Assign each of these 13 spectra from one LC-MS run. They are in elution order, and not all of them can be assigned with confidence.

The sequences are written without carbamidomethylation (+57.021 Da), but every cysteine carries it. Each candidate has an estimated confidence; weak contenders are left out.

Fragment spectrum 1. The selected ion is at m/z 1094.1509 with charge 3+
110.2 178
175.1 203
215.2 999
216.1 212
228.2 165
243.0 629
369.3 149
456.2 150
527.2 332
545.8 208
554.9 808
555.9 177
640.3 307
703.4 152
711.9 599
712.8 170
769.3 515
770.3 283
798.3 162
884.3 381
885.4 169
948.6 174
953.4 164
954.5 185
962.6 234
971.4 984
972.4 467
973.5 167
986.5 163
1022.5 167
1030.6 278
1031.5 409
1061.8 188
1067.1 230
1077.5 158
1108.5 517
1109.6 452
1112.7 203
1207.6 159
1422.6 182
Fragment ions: y1 (175.1), y3 (369.3), y4 (456.2), y5 (527.2), y6 (640.3), y7 (769.3), y8 (884.3), y9 (971.4), y10 (1108.5), y10(2+) (554.9), y11 (1207.6), y14 (1422.6), y14(2+) (711.9), y16(2+) (798.3), y20(2+) (962.6), y22(2+) (1112.7), b2 (243.0), a2 (215.2), y9-H2O or y20-H2O(2+) (953.4), imm(H) (110.2), y7 M+1 (770.3), y8 M+1 (885.4), y9 M+1 (972.4), y10 M+1 (1109.6)
First choice: EILNTDSM[Oxidation]HYHGSNAGN[Deamidated]GGTVHSDEIASHGR - 0.95
Modified residues: oxidation on M8 and deamidation on N17 | Calculated monoisotopic mass: 3279.4235 Da | Neutral mass: 3279.431 Da

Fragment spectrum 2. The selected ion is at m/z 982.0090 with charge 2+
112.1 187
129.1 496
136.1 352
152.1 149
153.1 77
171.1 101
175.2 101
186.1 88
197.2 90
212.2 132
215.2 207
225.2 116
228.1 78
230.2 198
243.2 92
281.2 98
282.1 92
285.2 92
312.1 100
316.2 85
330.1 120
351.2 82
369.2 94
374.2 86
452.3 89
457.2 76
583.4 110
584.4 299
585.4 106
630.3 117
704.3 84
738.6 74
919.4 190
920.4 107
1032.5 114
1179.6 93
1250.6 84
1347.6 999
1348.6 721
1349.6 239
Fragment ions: y1 (175.2), y4 (457.2), y6 (704.3), y8 (919.4), y9 (1032.5), y10 (1179.6), y11 (1250.6), y12 (1347.6), y13(2+) (738.6), b2 (243.2), y2-H2O (285.2), b2-H2O (225.2), b4-H2O (369.2), a2 (215.2), y5-NH3 or b12(2+) (630.3), y8 M+1 (920.4), y12 M+1 (1348.6)
First choice: EIGSTKPAFISQGW[Trp->Kynurenin]GPQR - 0.85 / something else - 0.15
Modified residues: oxidation to kynurenine on W14 | Calculated monoisotopic mass: 1961.9959 Da | Neutral mass: 1962.003 Da

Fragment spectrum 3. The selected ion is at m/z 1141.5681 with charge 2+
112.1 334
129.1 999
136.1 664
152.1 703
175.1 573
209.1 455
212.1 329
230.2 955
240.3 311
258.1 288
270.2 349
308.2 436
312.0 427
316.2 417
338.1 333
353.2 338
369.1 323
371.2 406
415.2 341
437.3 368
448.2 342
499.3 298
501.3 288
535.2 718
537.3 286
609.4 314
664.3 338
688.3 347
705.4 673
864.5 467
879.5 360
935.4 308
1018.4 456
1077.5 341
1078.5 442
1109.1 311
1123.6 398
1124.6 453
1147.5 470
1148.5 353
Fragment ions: y1 (175.1), y3 (448.2), y4 (535.2), y5 (664.3), y7 (864.5), y8 (935.4), b3 (270.2), b4 (371.2), b5 (499.3), b4-H2O (353.2), b6-H2O (609.4)
First choice: IGVTKQDNTIEM[Oxidation]ASLESCIR picked at isotope +1 - 0.90
Modified residues: oxidation on M12 | Calculated monoisotopic mass: 2280.1090 Da | Neutral mass: 2281.122 Da (M+1 peak)

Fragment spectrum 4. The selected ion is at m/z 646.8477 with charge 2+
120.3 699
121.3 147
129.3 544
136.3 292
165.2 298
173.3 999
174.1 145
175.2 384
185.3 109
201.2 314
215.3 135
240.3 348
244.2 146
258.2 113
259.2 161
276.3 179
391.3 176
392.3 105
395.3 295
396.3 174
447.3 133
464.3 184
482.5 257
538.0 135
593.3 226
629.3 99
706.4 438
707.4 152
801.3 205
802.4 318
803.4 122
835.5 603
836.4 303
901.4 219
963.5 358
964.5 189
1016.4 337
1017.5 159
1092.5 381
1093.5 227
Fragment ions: y1 (175.2), y3 (464.3), y4 (593.3), y5 (706.4), y6 (835.5), y7 (963.5), y7(2+) (482.5), y8 (1092.5), b2 (201.2), y3-NH3 (447.3), y8-H2O(2+) (538.0), a2 (173.3), y5 M+1 (707.4), y6 M+1 (836.4), y7 M+1 (964.5), y8 M+1 (1093.5)
First choice: SIEKELEW[Trp->Kynurenin]VR - 0.90
Modified residues: oxidation to kynurenine on W8 | Calculated monoisotopic mass: 1291.6772 Da | Neutral mass: 1291.681 Da

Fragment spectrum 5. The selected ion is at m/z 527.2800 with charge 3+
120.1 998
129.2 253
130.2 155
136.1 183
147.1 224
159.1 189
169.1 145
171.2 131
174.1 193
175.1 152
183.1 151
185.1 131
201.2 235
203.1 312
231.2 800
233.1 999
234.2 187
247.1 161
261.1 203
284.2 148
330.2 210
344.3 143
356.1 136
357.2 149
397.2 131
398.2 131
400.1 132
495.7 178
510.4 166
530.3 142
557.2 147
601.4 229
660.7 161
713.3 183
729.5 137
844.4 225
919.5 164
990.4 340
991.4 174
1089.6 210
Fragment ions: y1 (147.1), y4 (530.3), y5 (601.4), y6 (729.5), y7 (919.5), y8 (990.4), y8(2+) (495.7), y9 (1089.6), y11(2+) (660.7), b2 (261.1), y1-H2O (129.2), b3-H2O (344.3), a2 (233.1), imm(F) (120.1), y8 M+1 (991.4)
First choice: FITEVAW[Trp->Kynurenin]QAHFVK - 0.90
Modified residues: oxidation to kynurenine on W7 | Calculated monoisotopic mass: 1578.8195 Da | Neutral mass: 1578.818 Da

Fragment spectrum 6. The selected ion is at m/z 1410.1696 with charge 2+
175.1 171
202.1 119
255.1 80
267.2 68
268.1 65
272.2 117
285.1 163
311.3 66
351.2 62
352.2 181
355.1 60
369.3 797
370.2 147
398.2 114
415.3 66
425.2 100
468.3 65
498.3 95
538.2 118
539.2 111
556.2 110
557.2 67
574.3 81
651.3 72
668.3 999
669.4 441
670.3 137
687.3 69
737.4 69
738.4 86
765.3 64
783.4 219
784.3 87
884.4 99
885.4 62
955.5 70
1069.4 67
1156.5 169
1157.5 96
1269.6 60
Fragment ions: y1 (175.1), y2 (272.2), y3 (369.3), y4 (498.3), y6 (668.3), y7 (783.4), y8 (884.4), y9 (955.5), y10 (1069.4), y11 (1156.5), y12 (1269.6), b2 (202.1), b6 (574.3), b7 (687.3), y2-NH3 (255.1), y3-H2O (351.2), y3-NH3 (352.2), y6-NH3 (651.3), y7-H2O (765.3), b3-H2O (285.1), b4-H2O (398.2), b6-H2O (556.2), y3 M+1 (370.2), y6 M+1 (669.4), y7 M+1 (784.3), y8 M+1 (885.4), y11 M+1 (1157.5)
First choice: NSTLSALM[Oxidation]PSETSSQISNATN[Deamidated]GIEPPR - 0.98
Modified residues: oxidation on M8 and deamidation on N21 | Calculated monoisotopic mass: 2818.3291 Da | Neutral mass: 2818.325 Da

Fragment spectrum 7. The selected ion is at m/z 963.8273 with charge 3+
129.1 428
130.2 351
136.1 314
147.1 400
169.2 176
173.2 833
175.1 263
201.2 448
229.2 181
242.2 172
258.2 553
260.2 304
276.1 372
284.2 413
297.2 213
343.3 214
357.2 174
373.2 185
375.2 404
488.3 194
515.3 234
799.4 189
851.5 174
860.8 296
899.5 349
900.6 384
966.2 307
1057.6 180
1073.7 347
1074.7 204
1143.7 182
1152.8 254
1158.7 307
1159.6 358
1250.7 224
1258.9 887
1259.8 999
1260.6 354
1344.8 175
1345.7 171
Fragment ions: y1 (147.1), y2 (260.2), y3 (373.2), y4 (488.3), y14(2+) (860.8), y19(2+) (1152.8), b2 (201.2), b3 (258.2), b22(2+) (1258.9), y1-H2O (129.1), y2-H2O (242.2), y19-H2O(2+) (1143.7), a2 (173.2), a4 (343.3), imm(Y) (136.1)
First choice: SLGITNPEEIDRYSLRQEANN[Deamidated]DILK - 0.20 / SLGITNPEEIDRYSLRQEANNDILK picked at isotope +1 - 0.10 / SLGITNPEEIDRYSLRQEAN[Deamidated]NDILK - 0.05 / something else - 0.65
Neutral mass: 2888.460 Da

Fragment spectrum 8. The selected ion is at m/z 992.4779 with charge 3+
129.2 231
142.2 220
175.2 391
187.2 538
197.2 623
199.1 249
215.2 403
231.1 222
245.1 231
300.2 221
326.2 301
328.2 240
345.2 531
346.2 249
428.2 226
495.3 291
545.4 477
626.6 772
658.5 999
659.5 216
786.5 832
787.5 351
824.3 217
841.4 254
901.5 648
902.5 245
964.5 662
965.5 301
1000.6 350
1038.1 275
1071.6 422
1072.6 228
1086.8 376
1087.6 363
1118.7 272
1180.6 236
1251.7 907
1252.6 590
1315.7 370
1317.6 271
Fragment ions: no assignments
First choice: unassigned
Neutral mass: 2974.412 Da

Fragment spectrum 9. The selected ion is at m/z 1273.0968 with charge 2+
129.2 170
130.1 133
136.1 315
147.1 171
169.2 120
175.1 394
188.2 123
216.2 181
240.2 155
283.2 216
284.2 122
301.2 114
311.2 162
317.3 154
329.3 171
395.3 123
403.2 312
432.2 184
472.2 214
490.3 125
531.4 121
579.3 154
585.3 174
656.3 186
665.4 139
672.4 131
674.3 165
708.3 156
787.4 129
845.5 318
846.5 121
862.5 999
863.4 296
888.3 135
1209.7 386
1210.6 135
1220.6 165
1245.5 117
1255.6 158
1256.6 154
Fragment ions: y1 (147.1), y3 (317.3), y4 (432.2), y5 (531.4), b2 (216.2), b3 (329.3), b5 (579.3), b6 (708.3), b10(2+) (665.4), y1-H2O (129.2), b3-H2O (311.2), a2 (188.2), a3 (301.2)
First choice: NTLLHEQW[Dioxidation]CDLLEENSVDAVK - 0.35 / something else - 0.65
Neutral mass: 2544.179 Da

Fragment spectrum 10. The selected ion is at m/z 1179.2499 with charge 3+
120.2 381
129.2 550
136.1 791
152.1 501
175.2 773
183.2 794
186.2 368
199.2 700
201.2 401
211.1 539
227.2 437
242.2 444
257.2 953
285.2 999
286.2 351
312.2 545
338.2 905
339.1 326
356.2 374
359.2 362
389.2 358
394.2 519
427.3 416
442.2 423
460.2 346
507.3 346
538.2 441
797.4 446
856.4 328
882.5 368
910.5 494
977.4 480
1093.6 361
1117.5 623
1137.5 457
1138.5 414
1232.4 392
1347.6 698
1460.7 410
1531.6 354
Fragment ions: y1 (175.2), y9 (977.4), b2 (227.2), b5 (538.2), b12 (1347.6), b13 (1460.7), a2 (199.2), y10 or b10 (1137.5), imm(F) (120.2)
First choice: LIPITSQN[Deamidated]RIPLLQNGTFDFECGSTTNNVER - 0.45 / LIPITSQNRIPLLQN[Deamidated]GTFDFECGSTTNNVER - 0.20 / LIPITSQ[Deamidated]NRIPLLQNGTFDFECGSTTNNVER - 0.15 / something else - 0.20
Neutral mass: 3534.728 Da

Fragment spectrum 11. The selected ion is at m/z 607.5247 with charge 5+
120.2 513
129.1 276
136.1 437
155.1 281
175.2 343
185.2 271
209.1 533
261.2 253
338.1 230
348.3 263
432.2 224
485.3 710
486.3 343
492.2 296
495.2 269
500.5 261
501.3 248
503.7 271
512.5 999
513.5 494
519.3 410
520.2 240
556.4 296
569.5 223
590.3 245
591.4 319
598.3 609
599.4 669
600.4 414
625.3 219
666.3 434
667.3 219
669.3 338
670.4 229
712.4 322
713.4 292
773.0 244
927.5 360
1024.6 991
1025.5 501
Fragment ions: y1 (175.2), y4 (512.5), y5 (625.3), y6 (712.4), y9 (927.5), y10 (1024.6), y11(2+) (569.5), b2 (209.1), b3 (338.1), b4 (485.3), b5 (598.3), b6 (669.3), y4-NH3 (495.2), imm(F) (120.2), y10 M+1 (1025.5)
First choice: HAEFLAQDDGVIHLLHVLPGSASLSLHR picked at isotope +1 - 0.55 / HAEFLAQ[Deamidated]DDGVIHLLHVLPGSASLSLHR - 0.20 / something else - 0.25
Neutral mass: 3032.587 Da (M+1 peak)

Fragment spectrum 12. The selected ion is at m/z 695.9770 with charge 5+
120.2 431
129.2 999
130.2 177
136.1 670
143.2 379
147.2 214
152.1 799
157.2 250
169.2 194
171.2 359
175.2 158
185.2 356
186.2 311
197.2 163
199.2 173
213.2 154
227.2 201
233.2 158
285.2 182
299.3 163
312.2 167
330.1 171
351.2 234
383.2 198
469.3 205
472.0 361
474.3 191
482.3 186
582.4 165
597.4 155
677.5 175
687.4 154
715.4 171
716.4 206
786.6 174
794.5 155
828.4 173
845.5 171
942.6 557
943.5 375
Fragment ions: y1 (147.2), y4 (474.3), y6 (716.4), y7 (845.5), y8 (942.6), y8(2+) (472.0), y14(2+) (786.6), b2 (171.2), b5 (469.3), y7-NH3 (828.4), a2 (143.2), imm(F) (120.2), y8 M+1 (943.5)
First choice: VAIANVLKEEGFIEDFKVEGDTKPELELTLK picked at isotope +1 - 0.70 / VAIAN[Deamidated]VLKEEGFIEDFKVEGDTKPELELTLK - 0.05 / something else - 0.25
Neutral mass: 3474.849 Da (M+1 peak)

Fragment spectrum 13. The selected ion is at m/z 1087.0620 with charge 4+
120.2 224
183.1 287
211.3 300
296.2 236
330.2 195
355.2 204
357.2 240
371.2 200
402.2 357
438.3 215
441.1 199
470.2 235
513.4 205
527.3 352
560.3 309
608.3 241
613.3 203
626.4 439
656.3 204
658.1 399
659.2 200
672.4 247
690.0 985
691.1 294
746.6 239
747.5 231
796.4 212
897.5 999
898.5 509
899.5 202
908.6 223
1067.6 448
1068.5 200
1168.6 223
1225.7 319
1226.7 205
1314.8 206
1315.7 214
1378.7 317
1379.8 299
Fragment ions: no assignments
First choice: unassigned
Neutral mass: 4344.219 Da

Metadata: The sample was obtained from Escherichia coli. Sample details: material: cell pellet; medium: Mueller-Hinton II broth; time: overnight culture. The proteins were cleaved with trypsin. Mass spectrometer: Orbitrap Fusion Lumos. Fragmentation method: HCD. Fragment tolerance: 0.5 m/z.